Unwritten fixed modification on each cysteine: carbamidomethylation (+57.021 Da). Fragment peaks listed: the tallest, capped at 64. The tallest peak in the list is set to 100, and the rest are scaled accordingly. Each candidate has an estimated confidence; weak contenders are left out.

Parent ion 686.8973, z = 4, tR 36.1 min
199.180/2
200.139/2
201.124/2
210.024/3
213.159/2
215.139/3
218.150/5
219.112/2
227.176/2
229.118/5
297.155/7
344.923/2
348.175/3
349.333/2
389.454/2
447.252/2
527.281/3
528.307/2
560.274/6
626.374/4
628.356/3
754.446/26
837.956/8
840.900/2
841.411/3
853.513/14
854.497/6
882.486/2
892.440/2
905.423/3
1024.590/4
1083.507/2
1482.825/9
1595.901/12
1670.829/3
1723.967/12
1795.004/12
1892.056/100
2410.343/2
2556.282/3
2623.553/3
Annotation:
m/z 218.150: y2 +AK
m/z 628.356: y11(2+)
m/z 1482.825: y13 +NI
m/z 1595.901: y14 +I
m/z 1723.967: y15 +Q
m/z 1795.004: y16 +A
m/z 1892.056: y17 +P
m/z 754.446: b8
m/z 853.513: b9 +V
m/z 200.139: y2-H2O
m/z 201.124: y2-NH3
m/z 229.118: DI internal
m/z 297.155: PAQ internal
Match: KVVADIAGVPAQINIAEVRKPELDAK, 0.90
Modified residues: none
Elemental formula: C122H210N34O37
Intensity explained: 71%
Bond coverage: 8 of 25
Residues whose order the peaks leave open: K1-G8, N14-I15, A16-D24, A25-K26

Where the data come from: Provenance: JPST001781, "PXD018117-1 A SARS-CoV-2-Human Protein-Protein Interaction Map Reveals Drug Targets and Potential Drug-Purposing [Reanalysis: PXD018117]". Tagged SARS-CoV-2 proteins expressed in human cells, affinity purified with interacting host proteins, digested and analysed by LC-MS/MS on a Q Exactive Plus; results processed with MaxQuant. Peptides were generated by digestion with trypsin. Data were collected on Q Exactive Plus.